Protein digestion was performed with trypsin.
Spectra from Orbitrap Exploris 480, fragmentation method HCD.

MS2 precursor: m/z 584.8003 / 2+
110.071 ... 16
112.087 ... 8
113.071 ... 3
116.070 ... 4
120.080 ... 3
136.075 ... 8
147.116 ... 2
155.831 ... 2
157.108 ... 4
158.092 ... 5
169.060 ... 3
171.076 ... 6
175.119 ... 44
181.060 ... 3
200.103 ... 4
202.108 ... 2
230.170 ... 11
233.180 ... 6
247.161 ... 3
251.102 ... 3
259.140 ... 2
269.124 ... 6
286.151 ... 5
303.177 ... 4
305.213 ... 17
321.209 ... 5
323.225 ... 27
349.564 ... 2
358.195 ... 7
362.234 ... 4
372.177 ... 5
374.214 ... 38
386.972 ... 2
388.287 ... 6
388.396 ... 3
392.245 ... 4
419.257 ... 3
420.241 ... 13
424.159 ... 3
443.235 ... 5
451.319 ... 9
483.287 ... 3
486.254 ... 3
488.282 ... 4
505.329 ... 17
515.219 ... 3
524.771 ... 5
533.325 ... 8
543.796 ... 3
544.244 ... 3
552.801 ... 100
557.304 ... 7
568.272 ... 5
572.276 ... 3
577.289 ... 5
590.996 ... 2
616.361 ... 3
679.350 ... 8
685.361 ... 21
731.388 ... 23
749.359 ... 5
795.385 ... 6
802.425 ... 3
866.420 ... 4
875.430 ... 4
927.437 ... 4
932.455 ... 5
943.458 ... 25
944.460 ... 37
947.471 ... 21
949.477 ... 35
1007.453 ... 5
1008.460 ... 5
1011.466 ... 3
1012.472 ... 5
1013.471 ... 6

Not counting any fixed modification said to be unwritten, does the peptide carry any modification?
Yes, it bears a TMTpro tag on the N-terminus and oxidation on M3.

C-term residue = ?
Arginine, i.e. R.

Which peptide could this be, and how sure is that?
[TMTpro]-DIM[Oxidation]DAQR
Probability: 0.98

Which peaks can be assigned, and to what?
175.12: y1; 303.18: y2; 374.21: y3; 749.36: y6; 420.24: b1; 533.33: b2; 795.39: b4; 866.42: b5; 157.11: y1-18; 158.09: y1-17; 286.15: y2-17; 572.28: y5-64; 685.36: y6-64; 616.36: b3-64; 731.39: b4-64; 802.43: b5-64; 392.25: a1; 505.33: a2; 552.80: precursor-64^2+; 112.09: immonium R-17; 305.21: tag ion

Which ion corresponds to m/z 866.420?
mz=866.420; ion=b5; description=the first 5 residues (DIMDA), charge 1+

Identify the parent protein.
Signal recognition particle receptor subunit alpha (SRPRA, P08240), residues 408 to 414.